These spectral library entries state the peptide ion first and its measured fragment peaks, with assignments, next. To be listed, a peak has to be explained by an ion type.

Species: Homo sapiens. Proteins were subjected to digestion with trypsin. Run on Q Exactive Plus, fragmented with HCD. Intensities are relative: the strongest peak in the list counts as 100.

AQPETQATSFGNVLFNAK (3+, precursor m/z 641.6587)
101.0713	7	Imm-Q
102.0553	21	Imm-E
120.0809	100	Imm-F
129.1025	51	y1-H2O+
130.0864	30	y1-NH3+
147.1126	40	y1+
183.0762	18	b2-NH3+
200.1028	32	b2+
200.1394	8	y2-H2O+
201.1230	58	y2-NH3+
218.1487	5	y2+
332.1943	8	y3+
456.2061	7	int. QPET
479.2609	30	y4+
527.2480	7	b5+
592.3431	18	y5+
805.4536	6	y7+
862.4727	7	y8+
863.4713	7	y8+ isotope
Posterior probability: 99%